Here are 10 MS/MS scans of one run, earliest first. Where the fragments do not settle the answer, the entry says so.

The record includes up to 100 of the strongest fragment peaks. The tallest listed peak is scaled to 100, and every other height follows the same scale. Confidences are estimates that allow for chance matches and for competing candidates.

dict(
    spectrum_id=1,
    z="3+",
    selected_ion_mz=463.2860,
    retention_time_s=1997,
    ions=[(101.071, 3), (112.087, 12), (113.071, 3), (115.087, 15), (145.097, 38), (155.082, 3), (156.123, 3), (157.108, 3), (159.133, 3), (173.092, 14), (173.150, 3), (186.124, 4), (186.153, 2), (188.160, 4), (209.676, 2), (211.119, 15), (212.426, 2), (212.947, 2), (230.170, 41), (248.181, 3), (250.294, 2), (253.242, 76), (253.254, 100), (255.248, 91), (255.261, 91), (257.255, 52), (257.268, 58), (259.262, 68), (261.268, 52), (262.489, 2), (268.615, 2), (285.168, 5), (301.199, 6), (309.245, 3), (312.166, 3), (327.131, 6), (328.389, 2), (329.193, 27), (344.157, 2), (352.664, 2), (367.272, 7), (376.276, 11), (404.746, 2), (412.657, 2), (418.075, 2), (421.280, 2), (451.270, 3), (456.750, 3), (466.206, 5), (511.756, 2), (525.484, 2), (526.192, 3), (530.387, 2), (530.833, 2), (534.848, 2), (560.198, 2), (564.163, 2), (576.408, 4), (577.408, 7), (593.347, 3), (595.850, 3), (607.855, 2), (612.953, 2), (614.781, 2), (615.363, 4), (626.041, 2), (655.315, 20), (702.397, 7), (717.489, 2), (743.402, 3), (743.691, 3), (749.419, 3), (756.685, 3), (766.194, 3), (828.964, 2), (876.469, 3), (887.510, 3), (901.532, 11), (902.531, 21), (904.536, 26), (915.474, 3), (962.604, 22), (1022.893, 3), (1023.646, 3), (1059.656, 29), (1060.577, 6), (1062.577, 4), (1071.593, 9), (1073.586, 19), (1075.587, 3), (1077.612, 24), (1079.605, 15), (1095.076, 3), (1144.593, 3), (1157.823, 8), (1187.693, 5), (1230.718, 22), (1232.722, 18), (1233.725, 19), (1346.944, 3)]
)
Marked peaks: 112.09 [imm(R-NH3)]; 145.10 [a2+]; 155.08 [b2-H2O+]; 173.09 [b2+]; 230.17 [cleaved tag]; 301.20 [a3+]; 312.17 [b3-NH3+]; 329.19 [b3+]; 367.27 [y2++]; 376.28 [y1+]; 655.32 [b7+]; 962.60 [y5+]; 1059.66 [y6+]
Peptide call: TARPGGDK(tmt)K(tmt)
Estimated probability: 55%
Alternatives: -

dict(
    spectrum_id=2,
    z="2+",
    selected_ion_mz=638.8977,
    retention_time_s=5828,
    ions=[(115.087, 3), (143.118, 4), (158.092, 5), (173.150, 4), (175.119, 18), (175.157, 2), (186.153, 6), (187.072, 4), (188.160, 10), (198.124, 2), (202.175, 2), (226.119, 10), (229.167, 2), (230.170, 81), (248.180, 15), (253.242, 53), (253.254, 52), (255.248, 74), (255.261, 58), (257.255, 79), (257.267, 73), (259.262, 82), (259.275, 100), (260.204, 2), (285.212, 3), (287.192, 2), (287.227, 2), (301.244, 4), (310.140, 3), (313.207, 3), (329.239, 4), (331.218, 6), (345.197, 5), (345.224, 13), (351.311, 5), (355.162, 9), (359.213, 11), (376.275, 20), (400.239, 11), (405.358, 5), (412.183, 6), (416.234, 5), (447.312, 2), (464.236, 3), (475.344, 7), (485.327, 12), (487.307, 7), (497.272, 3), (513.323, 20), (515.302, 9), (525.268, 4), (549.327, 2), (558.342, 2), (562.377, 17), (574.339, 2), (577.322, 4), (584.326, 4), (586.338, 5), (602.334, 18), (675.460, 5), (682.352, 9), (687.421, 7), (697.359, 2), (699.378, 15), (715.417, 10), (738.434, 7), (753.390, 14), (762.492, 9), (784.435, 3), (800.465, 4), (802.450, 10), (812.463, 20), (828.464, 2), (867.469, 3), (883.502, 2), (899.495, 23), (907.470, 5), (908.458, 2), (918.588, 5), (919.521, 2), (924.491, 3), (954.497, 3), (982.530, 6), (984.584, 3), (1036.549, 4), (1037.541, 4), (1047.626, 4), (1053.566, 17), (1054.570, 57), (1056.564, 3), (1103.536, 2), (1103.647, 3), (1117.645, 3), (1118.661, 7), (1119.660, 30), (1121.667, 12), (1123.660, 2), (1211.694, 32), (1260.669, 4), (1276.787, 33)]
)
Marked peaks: 230.17 [cleaved tag]; 331.22 [a1+]; 359.21 [b1+]; 376.28 [y1+]; 416.23 [b2+]; 475.34 [y2+]; 487.31 [a3+]; 515.30 [b3+]; 562.38 [y3+]; 574.34 [a4+]; 584.33 [b4-H2O+]; 602.33 [b4+]; 675.46 [y4+]; 687.42 [a5+]; 715.42 [b5+]; 762.49 [y5+]; 784.44 [b6-H2O+]; 802.45 [b6+]; 883.50 [b7-H2O+]; 918.59 [y7+]; 1276.79 [prec+]
Peptide call: (tmt)-Q(deam)GVSISVK(tmt)
Estimated probability: 90%
Alternatives: -
Mods: a TMT 6/10/11-plex tag on the N-terminus, deamidation on Q1 and a TMT 6/10/11-plex tag on K8; Source protein: Vitellogenin (MGAL_10B083961, A0A8B6F3S5); Organism: Mytilus galloprovincialis

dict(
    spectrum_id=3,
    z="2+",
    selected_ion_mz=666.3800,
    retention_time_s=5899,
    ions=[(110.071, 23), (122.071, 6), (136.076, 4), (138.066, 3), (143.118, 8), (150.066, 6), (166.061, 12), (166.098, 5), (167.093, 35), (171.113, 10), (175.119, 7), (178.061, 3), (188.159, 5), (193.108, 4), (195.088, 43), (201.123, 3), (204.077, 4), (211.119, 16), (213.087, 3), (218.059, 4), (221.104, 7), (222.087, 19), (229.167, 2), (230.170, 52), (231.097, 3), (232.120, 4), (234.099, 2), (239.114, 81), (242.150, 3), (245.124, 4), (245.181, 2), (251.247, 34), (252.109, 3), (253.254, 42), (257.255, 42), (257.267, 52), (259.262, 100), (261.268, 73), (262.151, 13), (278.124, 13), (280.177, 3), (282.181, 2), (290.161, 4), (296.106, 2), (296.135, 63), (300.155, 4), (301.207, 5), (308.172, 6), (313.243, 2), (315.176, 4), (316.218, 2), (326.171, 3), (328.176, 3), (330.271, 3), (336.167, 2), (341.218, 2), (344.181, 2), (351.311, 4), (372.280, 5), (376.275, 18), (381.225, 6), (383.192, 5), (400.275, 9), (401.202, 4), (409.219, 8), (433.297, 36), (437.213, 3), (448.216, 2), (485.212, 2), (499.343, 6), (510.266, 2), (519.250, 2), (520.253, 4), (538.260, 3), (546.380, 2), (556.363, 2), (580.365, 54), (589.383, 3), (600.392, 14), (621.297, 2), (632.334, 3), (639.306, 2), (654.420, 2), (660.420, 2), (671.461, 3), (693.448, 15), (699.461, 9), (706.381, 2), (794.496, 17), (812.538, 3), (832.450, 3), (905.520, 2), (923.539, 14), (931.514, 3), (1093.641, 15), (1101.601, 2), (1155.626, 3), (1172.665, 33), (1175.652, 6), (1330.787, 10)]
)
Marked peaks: 110.07 [imm(H)]; 211.12 [a2+]; 221.10 [b2-H2O+]; 230.17 [cleaved tag]; 239.11 [b2+]; 278.12 [b3-H2O+]; 296.14 [b3+]; 300.16 [internal GIE]; 308.17 [internal HGI]; 326.17 [internal IET-H2O]; 344.18 [internal IET]; 376.28 [y1+]; 381.23 [a4+]; 401.20 [internal GIET]; 409.22 [b4+]; 433.30 [y2+]; 437.21 [internal HGIE]; 510.27 [a5+]; 520.25 [b5-H2O+]; 538.26 [b5+]; 580.37 [y3+]; 621.30 [b6-H2O+]; 639.31 [b6+]; 693.45 [y4+]; 794.50 [y5+]; 905.52 [y6-H2O+]; 923.54 [y6+]; 1093.64 [y8+]
Peptide call: THGIETIFGK(tmt)
Estimated probability: 99%
Alternatives: -
Mods: a TMT 6/10/11-plex tag on K10; Source protein: VWFD domain-containing protein (MGAL_10B092382A, A0A8B6HNF8); Organism: Mytilus galloprovincialis

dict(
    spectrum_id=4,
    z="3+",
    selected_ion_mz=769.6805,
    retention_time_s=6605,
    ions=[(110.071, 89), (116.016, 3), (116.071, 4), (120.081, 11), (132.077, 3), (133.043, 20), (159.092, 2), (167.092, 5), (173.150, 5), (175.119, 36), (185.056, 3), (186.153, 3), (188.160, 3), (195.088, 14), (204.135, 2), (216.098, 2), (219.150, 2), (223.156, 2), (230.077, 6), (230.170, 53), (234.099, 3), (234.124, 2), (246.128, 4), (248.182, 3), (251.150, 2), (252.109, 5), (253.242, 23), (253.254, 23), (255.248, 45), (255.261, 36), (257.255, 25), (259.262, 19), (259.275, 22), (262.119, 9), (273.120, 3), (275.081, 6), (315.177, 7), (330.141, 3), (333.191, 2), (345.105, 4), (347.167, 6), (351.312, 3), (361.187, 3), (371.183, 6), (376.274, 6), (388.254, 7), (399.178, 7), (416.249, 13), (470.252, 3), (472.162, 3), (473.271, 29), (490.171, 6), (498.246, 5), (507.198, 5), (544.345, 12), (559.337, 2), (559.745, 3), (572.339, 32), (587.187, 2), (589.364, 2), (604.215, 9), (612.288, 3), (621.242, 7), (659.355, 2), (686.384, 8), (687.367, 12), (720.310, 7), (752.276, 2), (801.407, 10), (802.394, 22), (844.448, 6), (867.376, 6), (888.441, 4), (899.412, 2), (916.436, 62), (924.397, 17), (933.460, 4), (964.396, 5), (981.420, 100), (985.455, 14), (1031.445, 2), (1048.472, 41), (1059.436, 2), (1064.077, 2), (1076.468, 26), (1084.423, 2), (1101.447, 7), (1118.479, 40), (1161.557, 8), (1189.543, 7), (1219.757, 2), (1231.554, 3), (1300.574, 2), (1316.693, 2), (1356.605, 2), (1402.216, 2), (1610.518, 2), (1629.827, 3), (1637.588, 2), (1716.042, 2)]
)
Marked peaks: 110.07 [imm(H)]; 120.08 [imm(F)]; 133.04 [imm(C(cam))]; 159.09 [imm(W)]; 167.09 [internal HG-CO]; 175.12 [y1+]; 195.09 [internal HG]; 223.16 [internal IH-CO]; 230.08 [internal DN]; 230.17 [cleaved tag]; 251.15 [internal IH]; 252.11 [internal HGG]; 262.12 [internal GGF]; 273.12 [y2-NH3+]; 275.08 [internal NC(cam)]; 330.14 [y3-NH3+]; 345.11 [internal N(deam)DN]; 347.17 [y3+]; 361.19 [internal FVN]; 388.25 [a1+]; 399.18 [internal HGGF]; 416.25 [b1+]; 473.27 [b2+]; 490.17 [y4-NH3+]; 507.20 [y4+]; 544.35 [a3+]; 559.75 [y10++]; 572.34 [b3+]; 604.22 [y5-NH3+]; 621.24 [y5+]; 687.37 [b4+]; 720.31 [y6+]; 802.39 [b5+]; 867.38 [y7+]; 888.44 [a6+]; 899.41 [b6-NH3+]; 916.44 [b6+]; 924.40 [y8+]; 964.40 [y9-NH3+]; 981.42 [y9+]; 1048.47 [a7+]; 1059.44 [b7-NH3+]; 1076.47 [b7+]; 1101.45 [y10-NH3+]; 1118.48 [y10+]; 1161.56 [a8+]; 1189.54 [b8+]; 1231.55 [y11+]
Peptide call: (tmt)-WGVN(deam)DNC(cam)IHGGFVNC(cam)GDR
Estimated probability: 60%
Alternatives: (tmt)-WGVNDN(deam)C(cam)IHGGFVNC(cam)GDR (confidence 40%)
The doubt is over which residue is modified.
Source protein: alpha-L-fucosidase (MGAL_10B060485, A0A8B6HR56); Organism: Mytilus galloprovincialis

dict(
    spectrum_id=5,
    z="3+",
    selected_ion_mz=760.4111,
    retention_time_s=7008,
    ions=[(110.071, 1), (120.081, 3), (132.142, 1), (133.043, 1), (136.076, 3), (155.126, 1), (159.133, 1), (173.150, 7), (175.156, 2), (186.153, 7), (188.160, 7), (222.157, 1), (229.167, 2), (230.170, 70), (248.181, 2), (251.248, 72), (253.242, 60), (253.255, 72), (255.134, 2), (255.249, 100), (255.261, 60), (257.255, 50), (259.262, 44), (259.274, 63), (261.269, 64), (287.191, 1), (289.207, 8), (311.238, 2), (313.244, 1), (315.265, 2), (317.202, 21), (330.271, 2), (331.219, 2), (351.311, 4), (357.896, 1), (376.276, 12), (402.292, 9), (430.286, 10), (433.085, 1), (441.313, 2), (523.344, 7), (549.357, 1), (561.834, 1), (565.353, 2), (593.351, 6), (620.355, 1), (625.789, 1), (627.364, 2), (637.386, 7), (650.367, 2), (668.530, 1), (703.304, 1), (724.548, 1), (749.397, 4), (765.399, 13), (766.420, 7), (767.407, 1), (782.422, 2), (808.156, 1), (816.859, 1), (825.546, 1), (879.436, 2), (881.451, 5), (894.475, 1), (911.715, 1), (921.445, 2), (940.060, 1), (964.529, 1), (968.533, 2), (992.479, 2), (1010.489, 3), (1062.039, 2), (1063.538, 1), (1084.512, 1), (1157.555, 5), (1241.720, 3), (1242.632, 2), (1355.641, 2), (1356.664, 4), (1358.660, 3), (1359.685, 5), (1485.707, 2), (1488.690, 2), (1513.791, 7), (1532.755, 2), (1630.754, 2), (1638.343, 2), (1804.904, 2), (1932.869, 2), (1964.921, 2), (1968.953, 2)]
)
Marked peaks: 120.08 [imm(F)]; 136.08 [imm(Y)]; 230.17 [cleaved tag]; 289.21 [a1+]; 317.20 [b1+]; 376.28 [y1+]; 402.29 [a2+]; 430.29 [b2+]; 523.34 [y2+]; 561.83 [b6++]; 565.35 [a3+]; 593.35 [b3+]; 620.36 [y3-NH3+]; 637.39 [y3+]; 650.37 [b4+]; 749.40 [y4-NH3+]; 765.40 [b5+]; 766.42 [y4+]; 881.45 [y5+]; 992.48 [y6-H2O+]; 1010.49 [y6+]; 1157.56 [y7+]; 1513.79 [b9+]
Peptide call: (tmt)-SIYGN(deam)K(tmt)FEDENFK(tmt)
Estimated probability: 99%
Alternatives: -
Mods: a TMT 6/10/11-plex tag on the N-terminus, deamidation on N5, a TMT 6/10/11-plex tag on K6 and a TMT 6/10/11-plex tag on K13; Source protein: Peptidyl-prolyl cis-trans isomerase (MGAL_10B026660, A0A8B6BIH5); Organism: Mytilus galloprovincialis

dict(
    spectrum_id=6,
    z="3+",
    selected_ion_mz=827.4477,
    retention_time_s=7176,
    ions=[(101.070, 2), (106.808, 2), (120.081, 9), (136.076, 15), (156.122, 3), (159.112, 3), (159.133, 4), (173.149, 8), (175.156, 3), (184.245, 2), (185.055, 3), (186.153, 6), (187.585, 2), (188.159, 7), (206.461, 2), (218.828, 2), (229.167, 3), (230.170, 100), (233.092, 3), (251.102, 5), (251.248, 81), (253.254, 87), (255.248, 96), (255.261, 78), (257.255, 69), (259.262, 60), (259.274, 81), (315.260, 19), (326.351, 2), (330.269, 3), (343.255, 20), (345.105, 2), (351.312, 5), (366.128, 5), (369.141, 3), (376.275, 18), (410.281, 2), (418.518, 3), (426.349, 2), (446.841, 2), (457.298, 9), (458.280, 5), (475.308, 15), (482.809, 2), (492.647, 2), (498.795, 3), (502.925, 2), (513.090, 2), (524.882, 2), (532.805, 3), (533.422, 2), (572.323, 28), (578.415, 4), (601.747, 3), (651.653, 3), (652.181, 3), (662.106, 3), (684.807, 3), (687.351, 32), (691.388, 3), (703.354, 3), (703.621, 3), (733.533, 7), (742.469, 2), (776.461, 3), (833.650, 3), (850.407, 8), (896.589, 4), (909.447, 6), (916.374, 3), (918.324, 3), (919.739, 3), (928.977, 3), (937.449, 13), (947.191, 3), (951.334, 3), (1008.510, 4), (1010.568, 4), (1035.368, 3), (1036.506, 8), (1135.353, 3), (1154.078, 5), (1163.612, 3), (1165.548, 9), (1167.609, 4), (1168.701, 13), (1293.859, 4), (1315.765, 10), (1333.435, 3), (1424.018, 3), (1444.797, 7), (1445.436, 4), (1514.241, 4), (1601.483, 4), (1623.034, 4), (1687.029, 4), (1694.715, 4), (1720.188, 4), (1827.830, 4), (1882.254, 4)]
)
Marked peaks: 101.07 [imm(Q)]; 120.08 [imm(F)]; 136.08 [imm(Y)]; 230.17 [cleaved tag]; 315.26 [a1+]; 343.26 [b1+]; 376.28 [y1+]; 458.28 [b2+]; 572.32 [b3+]; 687.35 [b4+]; 733.53 [y2+]; 850.41 [b5+]; 896.59 [y3+]; 909.45 [a6+]; 937.45 [b6+]; 1008.51 [a7+]; 1036.51 [b7+]; 1165.55 [b8+]; 1168.70 [y6+]; 1315.77 [y7+]; 1444.80 [y8+]
Peptide call: (tmt)-LN(deam)NDYSVEFGSQYK(tmt)K(tmt)
Estimated probability: 55%
Alternatives: (tmt)-LNN(deam)DYSVEFGSQYK(tmt)K(tmt) (confidence 40%)
The doubt is over which residue is modified.

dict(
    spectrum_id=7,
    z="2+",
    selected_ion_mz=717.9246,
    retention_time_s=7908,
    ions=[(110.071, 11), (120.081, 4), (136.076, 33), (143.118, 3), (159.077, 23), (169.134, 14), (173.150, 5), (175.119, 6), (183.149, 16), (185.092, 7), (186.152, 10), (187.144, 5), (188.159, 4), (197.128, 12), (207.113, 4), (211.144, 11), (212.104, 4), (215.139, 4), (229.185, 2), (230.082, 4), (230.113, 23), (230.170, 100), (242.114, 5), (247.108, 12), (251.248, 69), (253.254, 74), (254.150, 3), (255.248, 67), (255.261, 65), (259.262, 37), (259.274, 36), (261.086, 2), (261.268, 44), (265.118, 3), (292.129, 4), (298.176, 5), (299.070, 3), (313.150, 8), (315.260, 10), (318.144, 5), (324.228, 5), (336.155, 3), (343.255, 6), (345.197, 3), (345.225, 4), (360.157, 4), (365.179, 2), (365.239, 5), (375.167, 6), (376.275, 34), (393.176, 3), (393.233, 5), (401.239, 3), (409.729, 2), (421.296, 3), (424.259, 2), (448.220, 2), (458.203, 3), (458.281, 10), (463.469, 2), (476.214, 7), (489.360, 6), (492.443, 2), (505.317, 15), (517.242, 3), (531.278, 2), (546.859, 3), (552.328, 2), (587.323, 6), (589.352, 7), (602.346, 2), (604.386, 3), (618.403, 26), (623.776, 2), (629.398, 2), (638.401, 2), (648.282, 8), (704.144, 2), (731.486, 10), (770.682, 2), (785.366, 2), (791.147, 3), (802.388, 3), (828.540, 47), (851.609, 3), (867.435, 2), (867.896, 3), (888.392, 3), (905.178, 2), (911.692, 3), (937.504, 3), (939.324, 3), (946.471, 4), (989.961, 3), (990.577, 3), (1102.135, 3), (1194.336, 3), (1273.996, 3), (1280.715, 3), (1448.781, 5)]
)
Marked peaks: 136.08 [imm(Y)]; 159.08 [b2+]; 212.10 [b3-H2O+]; 230.11 [b3+]; 230.17 [cleaved tag]; 292.13 [internal GAY]; 318.14 [internal AYT-H2O]; 324.23 [internal IPI]; 336.16 [internal AYT]; 365.18 [a4+]; 375.17 [b4-H2O+]; 376.28 [y1+]; 393.18 [b4+]; 476.21 [b5-H2O+]; 505.32 [y2+]; 618.40 [y3+]; 731.49 [y4+]; 828.54 [y5+]
Peptide call: TGAYTIPILEK(tmt)
Estimated probability: 99%
Alternatives: -
Mods: a TMT 6/10/11-plex tag on K11; Source protein: RNA helicase (MGAL_10B063379, A0A126Q9D7); Organism: Mytilus galloprovincialis

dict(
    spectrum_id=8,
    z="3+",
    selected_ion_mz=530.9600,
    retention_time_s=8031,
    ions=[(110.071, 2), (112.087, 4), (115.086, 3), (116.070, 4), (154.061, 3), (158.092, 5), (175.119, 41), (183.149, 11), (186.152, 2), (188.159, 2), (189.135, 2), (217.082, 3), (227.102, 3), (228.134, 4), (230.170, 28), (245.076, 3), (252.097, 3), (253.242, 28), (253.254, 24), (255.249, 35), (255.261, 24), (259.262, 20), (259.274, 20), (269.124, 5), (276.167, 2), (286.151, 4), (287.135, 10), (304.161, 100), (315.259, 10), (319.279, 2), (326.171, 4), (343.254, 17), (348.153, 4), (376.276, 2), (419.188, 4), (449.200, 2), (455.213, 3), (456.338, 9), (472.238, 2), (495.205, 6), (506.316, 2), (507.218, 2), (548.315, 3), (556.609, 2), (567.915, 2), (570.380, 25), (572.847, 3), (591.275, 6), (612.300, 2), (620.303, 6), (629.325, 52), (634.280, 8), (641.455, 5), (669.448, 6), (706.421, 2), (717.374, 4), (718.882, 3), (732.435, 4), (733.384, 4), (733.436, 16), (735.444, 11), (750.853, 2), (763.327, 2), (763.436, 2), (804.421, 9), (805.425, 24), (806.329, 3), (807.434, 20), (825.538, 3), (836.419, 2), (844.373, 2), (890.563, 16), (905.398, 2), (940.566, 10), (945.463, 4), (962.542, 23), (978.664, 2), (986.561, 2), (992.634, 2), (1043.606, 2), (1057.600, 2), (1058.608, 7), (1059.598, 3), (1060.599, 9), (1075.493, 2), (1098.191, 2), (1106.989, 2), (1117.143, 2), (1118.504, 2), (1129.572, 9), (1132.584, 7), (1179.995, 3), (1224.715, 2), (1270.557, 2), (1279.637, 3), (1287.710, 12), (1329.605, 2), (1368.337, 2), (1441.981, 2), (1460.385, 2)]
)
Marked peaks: 112.09 [imm(R-NH3)]; 158.09 [y1-NH3+]; 175.12 [y1+]; 230.17 [cleaved tag]; 286.15 [y2-H2O+]; 287.14 [y2-NH3+]; 304.16 [y2+]; 315.26 [a1+]; 326.17 [internal PID]; 343.25 [b1+]; 348.15 [internal D(na)PI]; 419.19 [y3+]; 455.21 [internal PIDE]; 456.34 [b2+]; 570.38 [b3+]; 612.30 [y5-NH3+]; 629.33 [y5+]; 641.46 [a4+]; 669.45 [b4+]; 806.33 [y7-NH3+]; 825.54 [b6+]; 905.40 [y8-NH3+]; 962.54 [b7+]; 1059.60 [b8+]; 1118.50 [y10-NH3+]; 1287.71 [b10+]
Peptide call: (tmt)-IINVVGDPIDER and a sodium ion in place of a proton (+21.982 Da), position not fixed by the fragments
Estimated probability: 90%
Alternatives: -
Source protein: ATP synthase subunit beta (MGAL_10B034457, A0A8B6H7T7); Organism: Mytilus galloprovincialis

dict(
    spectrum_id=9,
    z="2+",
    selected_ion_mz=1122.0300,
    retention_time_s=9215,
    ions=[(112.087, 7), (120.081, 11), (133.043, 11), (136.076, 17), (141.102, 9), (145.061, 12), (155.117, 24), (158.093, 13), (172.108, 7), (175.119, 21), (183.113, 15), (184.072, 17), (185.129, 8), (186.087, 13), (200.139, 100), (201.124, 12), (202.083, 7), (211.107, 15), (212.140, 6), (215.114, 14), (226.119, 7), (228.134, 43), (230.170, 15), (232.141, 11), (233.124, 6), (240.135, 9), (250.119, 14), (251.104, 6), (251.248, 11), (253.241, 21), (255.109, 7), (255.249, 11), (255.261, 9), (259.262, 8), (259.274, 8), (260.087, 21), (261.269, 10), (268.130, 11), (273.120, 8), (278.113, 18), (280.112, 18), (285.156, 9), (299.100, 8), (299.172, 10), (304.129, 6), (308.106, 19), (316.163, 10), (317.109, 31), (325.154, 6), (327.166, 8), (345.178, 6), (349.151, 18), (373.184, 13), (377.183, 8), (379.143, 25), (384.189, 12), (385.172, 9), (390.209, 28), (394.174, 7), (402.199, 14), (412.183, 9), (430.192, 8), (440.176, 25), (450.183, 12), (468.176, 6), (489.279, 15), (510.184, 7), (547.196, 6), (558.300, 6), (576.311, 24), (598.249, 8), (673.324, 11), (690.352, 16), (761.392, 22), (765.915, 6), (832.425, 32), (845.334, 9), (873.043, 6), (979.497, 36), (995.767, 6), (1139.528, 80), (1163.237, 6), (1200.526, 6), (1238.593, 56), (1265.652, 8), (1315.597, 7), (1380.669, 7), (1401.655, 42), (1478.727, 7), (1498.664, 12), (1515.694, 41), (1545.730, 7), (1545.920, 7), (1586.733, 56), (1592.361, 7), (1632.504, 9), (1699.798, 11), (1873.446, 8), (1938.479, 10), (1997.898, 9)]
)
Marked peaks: 112.09 [imm(R-NH3)]; 120.08 [imm(F)]; 133.04 [imm(C(cam))]; 136.08 [imm(Y)]; 145.06 [internal GS]; 158.09 [y1-NH3+]; 175.12 [y1+]; 184.07 [internal NS-H2O]; 185.13 [internal IA]; 186.09 [internal AN]; 200.14 [a2+]; 202.08 [internal NS]; 211.11 [b2-NH3+]; 215.11 [y2-NH3+]; 228.13 [b2+]; 232.14 [y2+]; 250.12 [internal NY-CO]; 255.11 [internal ANS-H2O]; 260.09 [internal SGD]; 268.13 [b3-NH3+]; 273.12 [internal ANS]; 278.11 [internal NY]; 280.11 [internal C(cam)F-CO]; 285.16 [b3+]; 299.17 [internal IAN]; 308.11 [internal C(cam)F]; 316.16 [y3-NH3+]; 317.11 [internal GSGD]; 345.18 [internal SVGT]; 349.15 [internal ANY]; 373.18 [y4-NH3+]; 377.18 [internal NYV]; 379.14 [internal C(cam)FA]; 390.21 [y4+]; 412.18 [b5-NH3+]; 450.18 [internal C(cam)FAA]; 489.28 [y5+]; 558.30 [y6-H2O+]; 576.31 [y6+]; 673.32 [y7-NH3+]; 690.35 [y7+]; 761.39 [y8+]; 832.43 [y9+]; 979.50 [y10+]; 1139.53 [y11+]; 1238.59 [y12+]; 1401.66 [y13+]; 1498.66 [y14-NH3+]; 1515.69 [y14+]; 1586.73 [y15+]; 1997.90 [y20-H2O+]
Peptide call: NIGSGDIANYVC(cam)FAANSVGTGR
Estimated probability: 99%
Alternatives: -
Mods: carbamidomethylation on C12; Source protein: Hemicentin (MGAL_10B047027, A0A8B6FU41); Organism: Mytilus galloprovincialis

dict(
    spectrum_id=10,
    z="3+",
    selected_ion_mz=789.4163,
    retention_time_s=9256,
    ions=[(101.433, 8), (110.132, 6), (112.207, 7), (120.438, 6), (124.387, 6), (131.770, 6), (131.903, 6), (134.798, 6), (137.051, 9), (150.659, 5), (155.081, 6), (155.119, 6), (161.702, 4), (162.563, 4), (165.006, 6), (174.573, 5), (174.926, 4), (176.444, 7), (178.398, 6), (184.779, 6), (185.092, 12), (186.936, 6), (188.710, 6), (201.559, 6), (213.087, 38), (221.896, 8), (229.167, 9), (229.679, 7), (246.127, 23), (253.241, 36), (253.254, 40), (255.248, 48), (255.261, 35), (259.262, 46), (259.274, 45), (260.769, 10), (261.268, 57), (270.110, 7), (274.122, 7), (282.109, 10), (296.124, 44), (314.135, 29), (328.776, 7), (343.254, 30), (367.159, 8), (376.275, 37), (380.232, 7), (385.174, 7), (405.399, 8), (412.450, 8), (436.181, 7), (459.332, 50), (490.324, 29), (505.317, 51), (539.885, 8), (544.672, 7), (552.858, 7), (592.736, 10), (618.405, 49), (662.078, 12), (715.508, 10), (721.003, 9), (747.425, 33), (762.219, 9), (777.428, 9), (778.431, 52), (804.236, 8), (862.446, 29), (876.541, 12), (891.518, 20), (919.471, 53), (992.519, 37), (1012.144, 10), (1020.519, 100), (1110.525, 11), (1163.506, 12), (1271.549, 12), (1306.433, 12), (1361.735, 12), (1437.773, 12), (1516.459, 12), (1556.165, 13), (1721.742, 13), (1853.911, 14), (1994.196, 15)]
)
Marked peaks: 296.12 [internal TPD-H2O]; 314.14 [internal TPD]; 343.25 [b1+]; 376.28 [y1+]; 385.17 [internal PDTA]; 490.32 [b2+]; 505.32 [y2+]; 618.41 [y3+]; 747.43 [b4+]; 778.43 [y4+]; 862.45 [b5+]; 891.52 [y5+]; 919.47 [b6+]; 992.52 [a7+]; 1020.52 [b7+]
Peptide call: (tmt)-LFQEN(deam)GTPDTAALC(cam)LEK(tmt)
Estimated probability: 99%
Alternatives: -
Mods: a TMT 6/10/11-plex tag on the N-terminus, deamidation on N5, carbamidomethylation on C14 and a TMT 6/10/11-plex tag on K17; Source protein: Gamma-soluble NSF attachment protein (MGAL_10B070349, A0A8B6CJA8); Organism: Mytilus galloprovincialis

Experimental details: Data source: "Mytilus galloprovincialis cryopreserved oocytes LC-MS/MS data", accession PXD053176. Species sampled: Mytilus galloprovincialis. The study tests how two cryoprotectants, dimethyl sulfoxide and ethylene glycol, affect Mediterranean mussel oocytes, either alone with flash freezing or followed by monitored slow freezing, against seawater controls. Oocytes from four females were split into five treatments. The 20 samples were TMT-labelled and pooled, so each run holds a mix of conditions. Experimental condition: material: oocytes; multiplexed conditions: seawater control, DMSO 1.5 M, ethylene glycol 1.5 M, each cryoprotectant with flash freezing or monitored slow freezing; fraction: 4. Proteolytic enzyme: trypsin. The instrument in this experiment was LTQ Orbitrap Elite.